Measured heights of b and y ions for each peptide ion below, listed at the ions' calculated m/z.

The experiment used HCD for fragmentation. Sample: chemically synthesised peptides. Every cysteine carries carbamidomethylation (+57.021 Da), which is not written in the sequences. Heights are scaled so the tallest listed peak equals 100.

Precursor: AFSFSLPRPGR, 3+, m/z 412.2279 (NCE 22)
219.113 7 b2
391.735 5 y7^2+
465.269 9 y8^2+
508.785 100 y9^2+
582.320 8 y10^2+

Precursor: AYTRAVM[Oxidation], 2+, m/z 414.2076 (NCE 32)
166.053 49 y1
235.108 9 b2
265.122 8 y2
492.260 25 y4
593.308 100 y5
662.362 9 b6
756.371 16 y6

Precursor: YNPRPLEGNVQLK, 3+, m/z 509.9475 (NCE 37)
147.113 30 y1
260.197 34 y2
278.114 24 b2
388.255 11 y3
487.324 8 y4
499.287 4 y9^2+
531.267 2 b4
577.338 4 y10^2+
601.367 4 y5
625.864 100 y11^2+
658.388 16 y6
682.886 17 y12^2+
787.431 7 y7
870.447 1 b7
900.515 2 y8
997.568 16 y9
1041.511 1 b9

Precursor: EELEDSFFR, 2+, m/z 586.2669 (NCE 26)
175.119 9 y1
259.092 34 b2
322.187 19 y2
336.161 2 y5^2+
372.177 4 b3
457.224 19 y7^2+
469.256 20 y3
501.219 2 b4
556.288 40 y4
671.315 100 y5
800.357 81 y6
913.441 62 y7
1042.484 2 y8

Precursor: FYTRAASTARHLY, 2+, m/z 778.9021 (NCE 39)
182.081 13 y1
295.165 14 y2
311.139 71 b2
399.201 10 b7^2+
412.187 15 b3
432.224 52 y3
563.294 100 b10^2+
568.288 35 b4
573.312 8 y10^2+
588.325 18 y4
631.823 24 b11^2+
639.325 6 b5
659.362 18 y5
688.365 11 b12^2+
710.362 15 b6
760.410 18 y6
797.394 22 b7
847.442 42 y7
898.442 23 b8
918.479 56 y8
969.479 27 b9
989.516 85 y9
1125.580 8 b10

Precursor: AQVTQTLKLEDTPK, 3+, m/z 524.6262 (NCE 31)
147.113 5 y1
200.103 41 b2
244.166 16 y2
299.171 5 b3
345.213 11 y3
415.735 2 y7^2+
460.240 4 y4
472.277 2 y8^2+
522.800 6 y9^2+
586.830 11 y10^2+
589.283 5 y5
637.354 54 y11^2+
686.888 100 y12^2+
702.367 10 y6
742.409 32 b7
750.917 4 y13^2+
830.462 9 y7
943.546 4 y8
1044.594 7 y9
1172.652 2 y10

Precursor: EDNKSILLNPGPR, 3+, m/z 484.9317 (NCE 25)
213.627 25 y4^2+
270.648 6 y5^2+
272.172 2 y2
329.193 7 y3
400.711 3 b7^2+
426.246 100 y4
457.253 2 b8^2+
487.215 1 b4
540.289 38 y5
574.247 2 b5
604.859 2 y11^2+
653.373 16 y6
687.331 12 b6
766.457 3 y7
800.415 24 b7
913.499 8 b8
1027.542 2 b9

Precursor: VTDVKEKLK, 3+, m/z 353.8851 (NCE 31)
147.113 57 y1
201.123 18 b2
260.197 21 y2
316.150 13 b3
323.218 22 y5^2+
372.753 78 y6^2+
388.292 21 y3
430.266 34 y7^2+
480.790 100 y8^2+
517.334 57 y4
645.429 67 y5
744.498 31 y6
859.525 7 y7

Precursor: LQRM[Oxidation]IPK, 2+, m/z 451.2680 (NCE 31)
147.113 13 y1
242.150 4 b2
244.166 100 y2
273.147 9 b4^2+
329.689 6 b5^2+
357.250 2 y3
378.215 4 b6^2+
394.726 8 y6^2+
398.251 7 b3
545.286 23 b4
658.370 57 b5
660.386 6 y5
788.445 4 y6

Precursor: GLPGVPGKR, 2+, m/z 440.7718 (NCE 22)
171.113 3 b2
355.719 100 y7^2+
424.255 2 b5
457.288 8 y4
613.378 2 y6
710.431 7 y7